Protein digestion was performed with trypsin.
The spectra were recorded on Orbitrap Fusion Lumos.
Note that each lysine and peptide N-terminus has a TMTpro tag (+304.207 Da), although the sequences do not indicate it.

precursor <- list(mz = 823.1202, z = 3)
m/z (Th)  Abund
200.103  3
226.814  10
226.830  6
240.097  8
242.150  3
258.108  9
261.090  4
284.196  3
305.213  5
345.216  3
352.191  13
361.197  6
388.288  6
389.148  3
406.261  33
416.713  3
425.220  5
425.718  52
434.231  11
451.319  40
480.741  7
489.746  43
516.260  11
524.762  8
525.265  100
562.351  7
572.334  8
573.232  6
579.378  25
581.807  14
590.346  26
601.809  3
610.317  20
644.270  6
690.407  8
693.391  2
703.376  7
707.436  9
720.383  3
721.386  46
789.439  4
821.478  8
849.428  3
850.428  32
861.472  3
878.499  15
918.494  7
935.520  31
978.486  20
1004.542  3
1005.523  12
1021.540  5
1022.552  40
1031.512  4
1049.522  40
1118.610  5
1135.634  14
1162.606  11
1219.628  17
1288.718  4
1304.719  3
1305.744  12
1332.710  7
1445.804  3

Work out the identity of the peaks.
* 721.39 = b4
* 1022.55 = y7
* 451.32 = y1
* 1049.52 = b7
* 406.26 = b1
* 850.43 = b5
* 935.52 = y6
* 590.35 = b3
* 579.38 = y2
* 978.49 = b6
* 1219.63 = b9
* 878.50 = y5
* 1135.63 = y8
* 1305.74 = y10
* 1005.52 = y7-NH3
* 1162.61 = b8
* 707.44 = y3
* 258.11 = int(EQ)
* 821.48 = y4
* 572.33 = b3-H2O
* 690.41 = y3-NH3
* 240.10 = int(EQ-H2O)
* 1332.71 = b10
* 703.38 = b4-H2O
* 918.49 = y6-NH3
* 562.35 = a3
* 573.23 = int(PSMEQ)
* 644.27 = int(PSMEQA)
* 305.21 = cleaved tag
* 1118.61 = y8-NH3
* 1031.51 = b7-H2O
* 261.09 = int(ME)
* 1288.72 = y10-NH3
* 1004.54 = y7-H2O
* 284.20 = int(IGL)
* 389.15 = int(MEQ)
* 200.10 = int(QA)
* 1304.72 = a10
* 1445.80 = b11
* 861.47 = y5-NH3
* 242.15 = int(AIG)
* 693.39 = a4

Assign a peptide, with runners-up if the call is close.
TPSMEQAIGLLSGGNQQK
Reliability: very strong